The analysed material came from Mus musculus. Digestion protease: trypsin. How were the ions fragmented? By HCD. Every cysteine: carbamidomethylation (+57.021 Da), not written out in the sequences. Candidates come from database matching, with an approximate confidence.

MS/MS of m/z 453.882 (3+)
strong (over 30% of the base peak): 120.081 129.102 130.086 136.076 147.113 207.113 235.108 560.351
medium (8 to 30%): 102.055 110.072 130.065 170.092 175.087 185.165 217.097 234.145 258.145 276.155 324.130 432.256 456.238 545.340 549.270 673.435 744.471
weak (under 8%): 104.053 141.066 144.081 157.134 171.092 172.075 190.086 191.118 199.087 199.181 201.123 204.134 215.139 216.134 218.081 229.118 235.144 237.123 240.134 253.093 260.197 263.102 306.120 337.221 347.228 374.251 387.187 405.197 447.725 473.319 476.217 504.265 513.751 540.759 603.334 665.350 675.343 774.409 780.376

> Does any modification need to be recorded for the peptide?
None.

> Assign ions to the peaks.
E immonium 102.055, H immonium 110.072, F immonium 120.081, y1-H2O 129.102, y1-NH3 130.086, y1 147.113, a2 235.108, y2-H2O 258.145, b2 263.102, y2 276.155, internal ADH 324.130, y7-NH3 2+ 447.725, y7 2+ 456.238, y8 2+ 513.751, y9-NH3 2+ 540.759, y9 2+ 549.270, y5 675.343, y6 774.409

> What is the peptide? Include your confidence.
- DFADHVRENEK (99%)
Likely also present: YAISVARK (2+, m/z 454.27): y3 374.251, y4 473.319, y5 560.351, y6 673.435, y7 744.471